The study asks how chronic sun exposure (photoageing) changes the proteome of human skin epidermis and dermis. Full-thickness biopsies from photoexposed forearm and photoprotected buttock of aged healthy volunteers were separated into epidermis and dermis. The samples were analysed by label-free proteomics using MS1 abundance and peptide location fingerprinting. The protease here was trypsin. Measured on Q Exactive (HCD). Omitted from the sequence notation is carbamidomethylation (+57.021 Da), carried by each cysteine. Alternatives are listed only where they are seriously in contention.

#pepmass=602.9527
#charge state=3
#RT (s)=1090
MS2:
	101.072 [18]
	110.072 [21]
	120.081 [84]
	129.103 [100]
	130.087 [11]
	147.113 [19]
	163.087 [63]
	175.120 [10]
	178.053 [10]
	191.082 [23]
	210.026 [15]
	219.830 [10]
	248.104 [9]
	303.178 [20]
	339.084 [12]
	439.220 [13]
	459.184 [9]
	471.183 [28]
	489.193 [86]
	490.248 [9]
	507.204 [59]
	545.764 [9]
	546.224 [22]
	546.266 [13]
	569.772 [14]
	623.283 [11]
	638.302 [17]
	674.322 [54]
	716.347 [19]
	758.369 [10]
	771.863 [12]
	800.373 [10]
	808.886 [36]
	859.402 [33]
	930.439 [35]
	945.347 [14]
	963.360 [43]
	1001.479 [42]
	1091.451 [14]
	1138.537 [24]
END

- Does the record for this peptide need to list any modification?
  Yes, modified as follows: carbamylation on the N-terminus.

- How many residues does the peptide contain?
  Number of residues: 18.

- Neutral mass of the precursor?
  1805.836 Da, where the mass equals 3 times (m/z − 1.00728).

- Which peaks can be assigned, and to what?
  [(175.120, "y1+ +R"), (303.178, "y3+ +AG"), (546.266, "y5+ +NE"), (674.322, "y7+ +AG"), (859.402, "y9+ +GQ"), (930.439, "y10+ +A"), (1001.479, "y11+ +A"), (1138.537, "y12+ +H"), (569.772, "y12++"), (638.302, "y13++ +H"), (716.347, "y15++ +GV"), (808.886, "y17++ +GQ"), (191.082, "b1+ +(carb)-F"), (248.104, "b2+ +G"), (771.863, "y16-NH3++"), (800.373, "y17-NH3++"), (163.087, "a1+"), (101.072, "Imm-Q"), (110.072, "Imm-H"), (120.081, "Imm-F")]

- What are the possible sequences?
  (carb)-FGQGVHHAAGQAGNEAGR
How sure: probable

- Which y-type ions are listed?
  y1, y3, y5, y7, y9, y10, y11, y12, y13, y15 and y17.

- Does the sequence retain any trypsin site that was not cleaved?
  The peptide contains none.

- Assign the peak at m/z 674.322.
  m/z 674.322 is assigned as y7+, that is, the last 7 residues (AGNEAGR), charge 1+.